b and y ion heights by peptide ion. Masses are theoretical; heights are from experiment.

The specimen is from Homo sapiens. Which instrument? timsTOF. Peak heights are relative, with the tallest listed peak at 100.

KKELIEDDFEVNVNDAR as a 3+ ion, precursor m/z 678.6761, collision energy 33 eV
1. m/z=246.16, intensity=33, assignment=y2
2. m/z=361.18, intensity=38, assignment=y3
3. m/z=428.74, intensity=59, assignment=b7^2
4. m/z=475.23, intensity=100, assignment=y4
5. m/z=499.32, intensity=12, assignment=b4
6. m/z=574.29, intensity=35, assignment=y5
7. m/z=612.41, intensity=14, assignment=b5
8. m/z=624.31, intensity=70, assignment=b10^2
9. m/z=673.85, intensity=30, assignment=b11^2
10. m/z=688.34, intensity=30, assignment=y6
11. m/z=730.87, intensity=33, assignment=b12^2
12. m/z=741.45, intensity=26, assignment=b6
13. m/z=780.40, intensity=24, assignment=b13^2
14. m/z=787.41, intensity=54, assignment=y7
15. m/z=916.45, intensity=41, assignment=y8
16. m/z=971.50, intensity=9, assignment=b8
17. m/z=1063.52, intensity=23, assignment=y9
18. m/z=1247.62, intensity=26, assignment=b10

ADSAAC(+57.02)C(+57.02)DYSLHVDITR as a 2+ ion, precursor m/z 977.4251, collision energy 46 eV
1. m/z=389.25, intensity=34, assignment=y3
2. m/z=504.28, intensity=100, assignment=y4
3. m/z=603.35, intensity=26, assignment=y5
4. m/z=740.40, intensity=36, assignment=y6
5. m/z=940.52, intensity=39, assignment=y8
6. m/z=1103.58, intensity=20, assignment=y9
7. m/z=1450.57, intensity=19, assignment=b13

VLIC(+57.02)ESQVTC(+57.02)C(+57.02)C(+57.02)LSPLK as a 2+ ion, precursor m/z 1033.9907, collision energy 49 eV
1. m/z=357.25, intensity=100, assignment=y3
2. m/z=444.28, intensity=66, assignment=y4
3. m/z=486.27, intensity=41, assignment=b4
4. m/z=557.37, intensity=30, assignment=y5
5. m/z=615.32, intensity=86, assignment=b5
6. m/z=702.35, intensity=46, assignment=b6
7. m/z=717.40, intensity=81, assignment=y6
8. m/z=929.48, intensity=34, assignment=b8
9. m/z=1037.46, intensity=40, assignment=y8
10. m/z=1138.51, intensity=51, assignment=y9

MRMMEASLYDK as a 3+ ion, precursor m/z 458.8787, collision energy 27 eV
1. m/z=538.29, intensity=36, assignment=y4
2. m/z=550.23, intensity=29, assignment=b4
3. m/z=622.29, intensity=100, assignment=y10^2
4. m/z=679.27, intensity=18, assignment=b5
5. m/z=696.36, intensity=97, assignment=y6

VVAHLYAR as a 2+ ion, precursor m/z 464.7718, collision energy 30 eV
1. m/z=407.24, intensity=12, assignment=b4
2. m/z=409.22, intensity=25, assignment=y3
3. m/z=520.32, intensity=4, assignment=b5
4. m/z=522.30, intensity=100, assignment=y4
5. m/z=659.36, intensity=30, assignment=y5
6. m/z=730.40, intensity=94, assignment=y6
7. m/z=754.42, intensity=14, assignment=b7
8. m/z=829.47, intensity=12, assignment=y7

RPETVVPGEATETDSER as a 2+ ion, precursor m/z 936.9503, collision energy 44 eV
1. m/z=484.25, intensity=47, assignment=b4
2. m/z=583.32, intensity=49, assignment=b5
3. m/z=607.27, intensity=100, assignment=y5
4. m/z=682.39, intensity=12, assignment=b6
5. m/z=1266.63, intensity=37, assignment=b12

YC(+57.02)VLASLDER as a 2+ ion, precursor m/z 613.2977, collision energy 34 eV
1. m/z=304.16, intensity=32, assignment=y2
2. m/z=324.10, intensity=56, assignment=b2
3. m/z=419.19, intensity=49, assignment=y3
4. m/z=423.17, intensity=27, assignment=b3
5. m/z=536.25, intensity=27, assignment=b4
6. m/z=607.29, intensity=36, assignment=b5
7. m/z=619.30, intensity=28, assignment=y5
8. m/z=690.34, intensity=100, assignment=y6
9. m/z=803.43, intensity=59, assignment=y7
10. m/z=902.49, intensity=80, assignment=y8
11. m/z=1062.52, intensity=25, assignment=y9

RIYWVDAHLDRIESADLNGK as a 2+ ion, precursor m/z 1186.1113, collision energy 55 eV
1. m/z=546.29, intensity=31, assignment=y5
2. m/z=617.33, intensity=28, assignment=y6
3. m/z=619.34, intensity=25, assignment=b4
4. m/z=833.40, intensity=100, assignment=y8
5. m/z=1102.59, intensity=60, assignment=y10
6. m/z=1154.61, intensity=35, assignment=b9
7. m/z=1538.79, intensity=22, assignment=y14

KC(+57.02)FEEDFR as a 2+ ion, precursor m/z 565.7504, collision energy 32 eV
1. m/z=289.13, intensity=14, assignment=b2
2. m/z=322.19, intensity=83, assignment=y2
3. m/z=436.20, intensity=52, assignment=b3
4. m/z=437.21, intensity=100, assignment=y3
5. m/z=565.24, intensity=46, assignment=b4
6. m/z=566.26, intensity=57, assignment=y4
7. m/z=695.30, intensity=71, assignment=y5
8. m/z=809.31, intensity=20, assignment=b6
9. m/z=842.37, intensity=35, assignment=y6
10. m/z=1002.40, intensity=71, assignment=y7